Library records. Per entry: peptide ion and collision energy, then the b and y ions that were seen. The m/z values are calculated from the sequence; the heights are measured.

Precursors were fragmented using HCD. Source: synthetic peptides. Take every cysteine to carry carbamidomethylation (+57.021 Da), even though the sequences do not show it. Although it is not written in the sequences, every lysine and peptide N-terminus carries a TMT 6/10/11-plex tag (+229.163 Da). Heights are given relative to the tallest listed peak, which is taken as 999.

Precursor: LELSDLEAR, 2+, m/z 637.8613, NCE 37
(175.12,400) [y1]
(246.16,899) [y2]
(343.25,200) [b1]
(375.20,30) [y3]
(472.30,340) [b2]
(488.28,649) [y4]
(585.38,140) [b3]
(603.31,40) [y5]
(672.41,90) [b4]
(690.34,80) [y6]
(787.44,999) [b5]
(803.43,170) [y7]
(900.52,260) [b6]
(932.47,190) [y8]
(1029.57,360) [b7]

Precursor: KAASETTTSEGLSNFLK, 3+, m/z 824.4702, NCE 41
(294.22,70) [b1(2+)]
(329.74,110) [b2(2+)]
(365.25,190) [b3(2+)]
(376.28,999) [y1]
(408.77,190) [b4(2+)]
(473.29,669) [b5(2+)]
(489.36,609) [y2]
(523.82,539) [b6(2+)]
(574.34,450) [b7(2+)]
(587.43,210) [b1]
(624.86,220) [b8(2+)]
(636.43,320) [y3]
(658.47,120) [b2]
(668.38,120) [b9(2+)]
(729.50,100) [b3]
(732.90,120) [b10(2+)]
(750.47,190) [y4]
(761.41,270) [b11(2+)]
(816.53,80) [b4]
(817.95,20) [b12(2+)]
(837.50,320) [y5]
(945.58,140) [b5]
(950.59,40) [y6]
(1007.61,110) [y7]
(1046.62,70) [b6]
(1136.65,30) [y8]
(1147.67,40) [b7]
(1223.68,30) [y9]
(1248.72,20) [b8]
(1335.75,10) [b9]
(1464.79,20) [b10]

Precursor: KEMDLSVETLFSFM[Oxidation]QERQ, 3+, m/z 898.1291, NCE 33
(147.08,150) [y1]
(303.18,100) [y2]
(358.74,70) [b2(2+)]
(424.26,70) [b3(2+)]
(432.22,50) [y3]
(481.77,839) [b4(2+)]
(538.31,210) [b5(2+)]
(560.28,80) [y4]
(581.83,639) [b6(2+)]
(587.43,30) [b1]
(631.36,420) [b7(2+)]
(695.89,999) [b8(2+)]
(707.31,80) [y5]
(746.41,839) [b9(2+)]
(802.95,400) [b10(2+)]
(854.38,80) [y6]
(876.49,500) [b11(2+)]
(920.00,80) [b12(2+)]
(941.41,280) [y7]
(962.54,80) [b4]
(1067.05,50) [b14(2+)]
(1075.62,40) [b5]
(1088.48,300) [y8]
(1162.65,70) [b6]
(1201.57,90) [y9]
(1302.61,100) [y10]
(1431.66,80) [y11]

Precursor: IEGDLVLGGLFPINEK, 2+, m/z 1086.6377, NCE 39
(343.25,310) [b1]
(376.28,400) [y1]
(472.30,260) [b2]
(505.32,190) [y2]
(529.32,60) [b3]
(619.36,330) [y3]
(644.35,999) [b4]
(732.45,30) [y4]
(757.43,490) [b5]
(829.50,679) [y5]
(856.50,460) [b6]
(969.58,170) [b7]
(976.57,150) [y6]
(1026.60,80) [b8]
(1083.62,200) [b9]
(1089.65,20) [y7]
(1146.67,50) [y8]
(1196.71,150) [b10]
(1203.69,140) [y9]
(1316.78,120) [y10]
(1343.78,90) [b11]
(1415.85,30) [y11]
(1528.93,20) [y12]

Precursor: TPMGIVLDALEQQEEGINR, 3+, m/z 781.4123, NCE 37
(175.12,120) [y1]
(289.16,220) [y2]
(331.22,140) [b1]
(402.25,40) [y3]
(459.27,320) [y4]
(559.31,70) [b3]
(588.31,190) [y5]
(616.33,420) [b4]
(717.35,220) [y6]
(729.42,999) [b5]
(828.49,490) [b6]
(845.41,200) [y7]
(941.57,80) [b7]
(973.47,240) [y8]
(1056.60,230) [b8]
(1102.51,290) [y9]
(1127.63,190) [b9]
(1215.60,100) [y10]
(1240.72,50) [b10]
(1286.63,70) [y11]
(1369.76,50) [b11]
(1401.66,80) [y12]
(1514.74,30) [y13]

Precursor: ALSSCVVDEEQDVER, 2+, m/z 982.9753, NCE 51
(175.12,839) [y1]
(301.21,999) [b1]
(304.16,90) [y2]
(403.23,330) [y3]
(414.29,390) [b2]
(501.32,290) [b3]
(518.26,30) [y4]
(588.36,180) [b4]
(646.32,30) [y5]
(748.39,240) [b5]
(775.36,20) [y6]
(847.45,50) [b6]
(904.40,30) [y7]
(1061.55,20) [b8]

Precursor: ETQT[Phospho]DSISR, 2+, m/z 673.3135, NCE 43
(175.12,659) [y1]
(262.15,180) [y2]
(359.21,390) [b1]
(375.24,70) [y3]
(460.26,190) [b2]
(462.27,999) [y4]
(577.29,150) [y5]
(588.32,190) [b3]

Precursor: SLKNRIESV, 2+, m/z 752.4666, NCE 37
(118.09,30) [y1]
(205.12,60) [y2]
(317.20,360) [b1]
(430.29,170) [b2]
(451.30,60) [b4(2+)]
(529.35,849) [b5(2+)]
(585.89,170) [b6(2+)]
(594.37,120) [y8(2+)]
(603.35,80) [y5]
(650.41,999) [b7(2+)]
(693.93,390) [b8(2+)]
(717.39,150) [y6]
(787.54,160) [b3]
(901.59,90) [b4]
(1074.65,100) [y7]
(1187.73,140) [y8]

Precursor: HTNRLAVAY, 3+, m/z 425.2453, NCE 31
(182.08,470) [y1]
(253.12,100) [y2]
(367.23,40) [b1]
(369.71,130) [b4(2+)]
(426.26,120) [b5(2+)]
(461.77,999) [b6(2+)]
(511.31,809) [b7(2+)]
(546.83,360) [b8(2+)]
(922.54,80) [b6]
(1021.61,20) [b7]

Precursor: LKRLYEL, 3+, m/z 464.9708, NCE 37
(132.10,999) [y1]
(261.14,333) [y2]
(343.25,476) [b1]
(350.76,666) [b2(2+)]
(428.81,333) [b3(2+)]
(566.88,571) [b5(2+)]

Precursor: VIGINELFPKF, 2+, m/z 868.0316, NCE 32
(329.24,480) [b1]
(442.32,320) [b2]
(499.34,210) [b3]
(523.34,30) [y2]
(612.43,180) [b4]
(620.40,999) [y3]
(726.47,80) [b5]
(767.47,230) [y4]
(785.49,210) [b10(2+)]
(855.51,220) [b6]
(880.55,100) [y5]
(968.60,240) [b7]
(1009.59,40) [y6]
(1115.67,230) [b8]
(1123.63,90) [y7]
(1236.72,20) [y8]
(1293.74,80) [y9]
(1406.82,60) [y10]